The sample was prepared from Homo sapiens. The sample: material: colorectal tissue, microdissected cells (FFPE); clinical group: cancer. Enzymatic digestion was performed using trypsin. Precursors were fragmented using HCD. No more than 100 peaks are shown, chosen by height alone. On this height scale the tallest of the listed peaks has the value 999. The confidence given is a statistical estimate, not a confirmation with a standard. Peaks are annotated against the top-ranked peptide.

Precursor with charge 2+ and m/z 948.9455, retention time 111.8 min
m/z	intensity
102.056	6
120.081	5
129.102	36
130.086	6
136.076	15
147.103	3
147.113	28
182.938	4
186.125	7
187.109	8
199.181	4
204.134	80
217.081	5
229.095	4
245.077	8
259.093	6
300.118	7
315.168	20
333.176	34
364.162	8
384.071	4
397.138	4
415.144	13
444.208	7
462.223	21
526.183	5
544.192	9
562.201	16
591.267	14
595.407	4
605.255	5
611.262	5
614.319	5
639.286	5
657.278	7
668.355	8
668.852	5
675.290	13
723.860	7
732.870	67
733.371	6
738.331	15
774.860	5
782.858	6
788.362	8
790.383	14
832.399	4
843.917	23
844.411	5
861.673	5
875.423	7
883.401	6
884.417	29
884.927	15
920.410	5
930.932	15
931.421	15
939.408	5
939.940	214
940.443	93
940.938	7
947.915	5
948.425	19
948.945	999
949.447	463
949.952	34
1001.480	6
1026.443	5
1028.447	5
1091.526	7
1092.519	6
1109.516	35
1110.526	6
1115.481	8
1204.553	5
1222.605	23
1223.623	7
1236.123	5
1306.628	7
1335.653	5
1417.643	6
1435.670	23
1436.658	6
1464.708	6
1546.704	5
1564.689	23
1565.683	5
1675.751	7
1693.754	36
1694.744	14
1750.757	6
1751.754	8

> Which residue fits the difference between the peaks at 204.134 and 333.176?
The separation is 129.042, consistent with glutamate (E) at residue mass 129.043.

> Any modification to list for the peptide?
No.

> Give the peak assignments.
y1 147.11
y2 204.13
y3 333.18
y4 462.22
y5 591.27
y6 738.33
y10 1109.52
y11 1222.61
y12^2+ 668.36
y13 1464.71
y13^2+ 732.87
y14^2+ 790.38
y16^2+ 884.42
b2 217.08
b5 562.20
b6 675.29
b7 788.36
b9 1001.48
b12 1306.63
b13 1435.67
b14 1564.69
b14^2+ 782.86
b15 1693.75
b16 1750.76
y1-H2O 129.10
y1-NH3 130.09
y2-H2O 186.13
y2-NH3 187.11
y3-H2O 315.17
y4-H2O 444.21
y10-H2O 1091.53
y13-H2O^2+ 723.86
y15-NH3^2+ 832.40
y16-H2O^2+ 875.42
b3-H2O 300.12
b4-H2O 415.14
b5-H2O 544.19
b6-H2O 657.28
b13-H2O 1417.64
b14-H2O 1546.70
b15-H2O 1675.75
a1 102.06
precursor-H2O^2+ 939.94
precursor^2+ 948.95
internal-DE 245.08
internal-EE 259.09
imm(F) 120.08
y12^2+ isotope 668.85
y13^2+ isotope 733.37
y16^2+ isotope 884.93
precursor-H2O^2+ isotope 940.44
precursor-H2O^2+ 2nd isotope 940.94
precursor^2+ isotope 949.45
precursor^2+ 2nd isotope 949.95
y10 isotope 1110.53
b14 isotope 1565.68
b15 isotope 1694.74
b16 isotope 1751.75

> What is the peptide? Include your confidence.
ESTDEILGRSAFEEEGK
Confidence: 99%

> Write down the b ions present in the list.
b2, b5, b6, b7, b9, b12, b13, b14, b15 and b16.

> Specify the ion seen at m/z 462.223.
Peak at m/z 462.223, assigned y4: the last 4 residues (EEGK), charge 1+.

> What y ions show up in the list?
y1, y2, y3, y4, y5, y6, y10, y11, y12, y13, y14 and y16.